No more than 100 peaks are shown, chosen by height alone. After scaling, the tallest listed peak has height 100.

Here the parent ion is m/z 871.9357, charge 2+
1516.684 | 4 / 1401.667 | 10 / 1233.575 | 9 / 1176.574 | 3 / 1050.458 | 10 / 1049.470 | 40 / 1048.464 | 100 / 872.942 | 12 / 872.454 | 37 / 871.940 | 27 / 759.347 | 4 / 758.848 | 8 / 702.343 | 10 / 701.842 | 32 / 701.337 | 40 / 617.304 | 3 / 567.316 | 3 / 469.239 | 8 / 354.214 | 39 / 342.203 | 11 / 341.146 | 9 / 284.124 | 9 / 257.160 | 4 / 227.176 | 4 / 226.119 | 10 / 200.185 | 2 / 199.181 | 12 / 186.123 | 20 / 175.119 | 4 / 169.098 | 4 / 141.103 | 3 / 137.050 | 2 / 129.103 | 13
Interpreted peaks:
175.119 → y(1) +R
1048.464 → y(9)
1176.574 → y(10) +K
1233.575 → y(11) +G
617.304 → y(11)++
1401.667 → y(13) +PA
701.337 → y(13)++
1516.684 → y(14) +D
758.848 → y(14)++
227.176 → b(2) +II
342.203 → b(3) +D
567.316 → b(6) +PAG
199.181 → a(2)
871.940 → prec++
141.103 → internal PA-CO
169.098 → internal PA
186.123 → internal GK
226.119 → internal PAG
257.160 → internal AGK
284.124 → internal DPA
341.146 → internal DPAG
354.214 → internal PAGK
200.185 → a(2) isotope
701.842 → y(13)++ isotope
702.343 → y(13)++ 2nd isotope
759.347 → y(14)++ isotope
1049.470 → y(9) isotope
Proposed peptide: IIDPAGKPGSQAC[+57.0215]SWR
Estimated probability: 0.90
PTMs: carbamidomethylation on C13
Elemental formula: C75H119N23O23S
Calculated monoisotopic mass: 1741.8570 Da
Precursor error: -0.1 ppm
Backbone bonds with an ion: 6 of 15
Organism: Paracoccus denitrificans
Precursor neutral mass: 1741.857 Da
Order taken from the database: P4-A5, P8-W15

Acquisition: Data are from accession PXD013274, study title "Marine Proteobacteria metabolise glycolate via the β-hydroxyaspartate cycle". Taxonomy: Paracoccus denitrificans PD1222. Sample conditions: strain: PD1222; material: cells; time: mid-exponential phase; extract: SDS lysate, tryptic peptides (SP3). Protein digestion was performed with trypsin. Acquired on Q Exactive.